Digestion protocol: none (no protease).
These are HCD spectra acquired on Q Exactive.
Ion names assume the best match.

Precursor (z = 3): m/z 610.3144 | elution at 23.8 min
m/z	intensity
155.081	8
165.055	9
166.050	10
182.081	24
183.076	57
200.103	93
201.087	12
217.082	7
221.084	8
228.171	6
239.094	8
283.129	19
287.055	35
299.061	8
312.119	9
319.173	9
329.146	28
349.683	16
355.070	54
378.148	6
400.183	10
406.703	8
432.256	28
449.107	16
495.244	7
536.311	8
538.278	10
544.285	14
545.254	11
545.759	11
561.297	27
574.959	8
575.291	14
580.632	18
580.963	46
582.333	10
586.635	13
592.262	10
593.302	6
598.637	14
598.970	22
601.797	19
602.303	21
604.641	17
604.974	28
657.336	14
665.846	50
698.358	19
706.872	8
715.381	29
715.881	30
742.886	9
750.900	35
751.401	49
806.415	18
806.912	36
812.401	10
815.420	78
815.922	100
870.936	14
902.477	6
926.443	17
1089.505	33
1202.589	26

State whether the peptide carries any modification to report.
No, none to report.

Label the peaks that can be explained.
y3 +RSG = 319.173, y4 +I = 432.256, y5 +E = 561.297, y6 +H = 698.358, y6++ = 349.683, y7 +N = 812.401, y7++ = 406.703, y8 +N = 926.443, y9 +Y = 1089.505, y9++ = 545.254, y10 +L = 1202.589, y10++ = 601.797, y11++ +K = 665.846, y12++ +V = 715.381, y13++ +A = 750.900, y14++ +E = 815.420, y15+++ +Q = 586.635, b2 +AQ = 200.103, b3 +E = 329.146, b4 +A = 400.183, y11-NH3++ = 657.336, y12-NH3++ = 706.872, y14-H2O++ = 806.415, y14-NH3++ = 806.912, y15-NH3++ = 870.936, b2-NH3 = 183.076, b3-NH3 = 312.119, prec-NH3+++ = 604.641, internal EA = 201.087, internal VK = 228.171, y9++ M+1 = 545.759, y10++ M+1 = 602.303, prec-NH3+++ M+1 = 604.974, y12++ M+1 = 715.881, y13++ M+1 = 751.401, y14++ M+1 = 815.922

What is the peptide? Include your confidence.
1) AQEAVKLYNNHEIRSG	0.99